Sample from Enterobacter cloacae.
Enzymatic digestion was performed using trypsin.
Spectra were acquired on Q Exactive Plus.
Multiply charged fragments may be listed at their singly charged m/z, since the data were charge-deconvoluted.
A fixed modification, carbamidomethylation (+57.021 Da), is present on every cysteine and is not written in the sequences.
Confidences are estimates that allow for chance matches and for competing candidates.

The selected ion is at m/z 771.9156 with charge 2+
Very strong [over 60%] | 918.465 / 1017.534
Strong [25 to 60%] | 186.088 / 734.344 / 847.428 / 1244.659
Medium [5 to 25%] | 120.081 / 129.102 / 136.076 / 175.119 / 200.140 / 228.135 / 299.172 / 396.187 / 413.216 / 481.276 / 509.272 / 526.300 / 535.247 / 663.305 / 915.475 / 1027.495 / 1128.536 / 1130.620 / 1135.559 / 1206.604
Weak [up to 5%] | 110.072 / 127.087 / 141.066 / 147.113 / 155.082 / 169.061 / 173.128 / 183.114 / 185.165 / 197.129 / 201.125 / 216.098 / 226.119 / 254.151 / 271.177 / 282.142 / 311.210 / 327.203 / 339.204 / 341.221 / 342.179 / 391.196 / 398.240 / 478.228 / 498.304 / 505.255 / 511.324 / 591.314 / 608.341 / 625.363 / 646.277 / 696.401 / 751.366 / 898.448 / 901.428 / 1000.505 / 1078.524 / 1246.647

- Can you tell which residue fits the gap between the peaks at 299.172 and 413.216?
  Gap: 114.044 | Match: asparagine (N) | Residue mass: 114.043

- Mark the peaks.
  175.119 [y1] | 391.196 [y3] | 478.228 [y4] | 535.247 [y5] | 663.305 [y6] | 734.344 [y7] | 847.428 [y8] | 918.465 [y9] | 1017.534 [y10] | 509.272 [y10 2+] | 1130.620 [y11] | 1244.659 [y12] | 186.088 [b2] | 299.172 [b3] | 413.216 [b4] | 526.300 [b5] | 625.363 [b6] | 696.401 [b7] | 646.277 [y6-NH3] | 901.428 [y9-NH3] | 1000.505 [y10-NH3] | 169.061 [b2-NH3] | 282.142 [b3-NH3] | 396.187 [b4-NH3] | 608.341 [b6-NH3] | 271.177 [a3] | 498.304 [a5] | 200.140 [NI-CO internal] | 228.135 [NI internal] | 327.203 [NIV internal] | 341.221 [INI internal] | 342.179 [NIN internal] | 398.240 [NIVA internal]

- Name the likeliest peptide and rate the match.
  {"ANINIVAIAQGSSER": "near certain, 99%"}

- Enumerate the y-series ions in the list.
  y1, y3, y4, y5, y6, y7, y8, y9, y10, y11 and y12.

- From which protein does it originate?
  Bifunctional aspartokinase/homoserine dehydrogenase (thrA, A0AAW6S489), residues 423 to 437 (not unique: other genes encoding it, 8).

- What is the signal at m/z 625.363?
  The peak at m/z 625.363 comes from b6, that is, the first 6 residues (ANINIV), charge 1+.

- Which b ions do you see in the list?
  b2, b3, b4, b5, b6 and b7.